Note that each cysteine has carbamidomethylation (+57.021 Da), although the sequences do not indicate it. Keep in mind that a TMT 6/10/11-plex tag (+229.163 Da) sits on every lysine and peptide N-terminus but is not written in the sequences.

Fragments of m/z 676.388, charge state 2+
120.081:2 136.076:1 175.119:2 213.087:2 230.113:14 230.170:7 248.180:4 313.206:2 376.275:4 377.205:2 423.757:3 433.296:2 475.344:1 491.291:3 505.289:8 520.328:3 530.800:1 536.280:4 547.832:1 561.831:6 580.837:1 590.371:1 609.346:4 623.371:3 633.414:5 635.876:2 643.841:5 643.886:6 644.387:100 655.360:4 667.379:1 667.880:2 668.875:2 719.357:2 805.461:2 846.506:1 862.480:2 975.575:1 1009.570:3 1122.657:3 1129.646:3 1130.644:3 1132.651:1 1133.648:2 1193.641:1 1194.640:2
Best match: M[+15.9949]LNDISGK
Probability: 90%
Calculated monoisotopic mass: 1350.7583 Da
Fragment ions: y1 (376.28) | y2 (433.30) | y3 (520.33) | y4 (633.41) | y6 (862.48) | b1 (377.21) | b4 (719.36) | b4-64 (655.36) | parent-64^2+ (644.39) | parent-18^2+ (667.38) | whole tag (230.17) | parent-18^2+ isotope (667.88)

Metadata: Derived from Oceanidesulfovibrio marinus. Sample conditions: run type: fraction series; strain: CS1; material: cells. Peptides were produced with trypsin as the protease. For these measurements the instrument was Q Exactive Plus and fragmentation was done by HCD.